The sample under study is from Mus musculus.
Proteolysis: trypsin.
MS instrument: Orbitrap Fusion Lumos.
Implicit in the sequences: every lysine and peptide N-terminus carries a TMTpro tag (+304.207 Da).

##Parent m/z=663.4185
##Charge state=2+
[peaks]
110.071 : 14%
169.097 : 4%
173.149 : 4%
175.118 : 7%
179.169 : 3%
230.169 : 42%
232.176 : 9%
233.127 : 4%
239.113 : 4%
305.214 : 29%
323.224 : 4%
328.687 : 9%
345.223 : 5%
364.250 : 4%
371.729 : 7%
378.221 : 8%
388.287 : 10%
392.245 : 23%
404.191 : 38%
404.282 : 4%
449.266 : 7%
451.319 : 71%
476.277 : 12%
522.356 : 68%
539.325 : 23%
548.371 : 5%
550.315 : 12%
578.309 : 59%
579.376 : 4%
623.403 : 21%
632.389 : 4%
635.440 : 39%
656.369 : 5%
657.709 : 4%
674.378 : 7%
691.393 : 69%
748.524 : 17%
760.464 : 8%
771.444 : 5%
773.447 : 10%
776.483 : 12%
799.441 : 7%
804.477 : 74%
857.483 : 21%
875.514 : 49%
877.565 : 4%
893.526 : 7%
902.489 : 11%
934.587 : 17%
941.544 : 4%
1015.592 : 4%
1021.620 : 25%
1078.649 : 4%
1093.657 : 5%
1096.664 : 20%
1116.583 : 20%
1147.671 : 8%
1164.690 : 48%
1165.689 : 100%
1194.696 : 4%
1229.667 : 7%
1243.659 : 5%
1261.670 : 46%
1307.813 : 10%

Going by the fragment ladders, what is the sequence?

The precursor sits at m/z 663.4185 with charge 2+, so the neutral mass is 1324.822 Da.

y-ion ladder, read starting at the C-terminus, from H2O plus a proton (19.018):
y1 451.319: +432.301 = K(+304.21)
y2 522.356: +71.037 = A
y3 635.440: +113.084 = L/I
y4 748.524: +113.084 = L/I
y5 877.565: +129.041 = E
y6 934.587: +57.022 = G
Going from the last y ion to the whole peptide (MH+): 391.24 = S with the terminal +304.21

b series, read from the N-terminus, starting from a proton (1.007):
b1 392.245: +391.238 = S with the terminal +304.21
b2 449.266: +57.021 = G
b3 578.309: +129.043 = E
b4 691.393: +113.084 = L/I
b5 804.477: +113.084 = L/I
b6 875.514: +71.037 = A
The last b ion falls 432.31 short of MH+ minus water, which corresponds to K(+304.21)

Result: SGELLAK, 1324.821 Da (calculated). The mass differences alone cannot distinguish L from I.

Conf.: 0.99
Ion assignments: 451.319 -> y1, 522.356 -> y2, 635.440 -> y3, 748.524 -> y4, 877.565 -> y5, 934.587 -> y6, 392.245 -> b1, 449.266 -> b2, 578.309 -> b3, 691.393 -> b4, 804.477 -> b5, 875.514 -> b6, 364.250 -> a1, 550.315 -> a3, 776.483 -> a5, 305.214 -> tag ion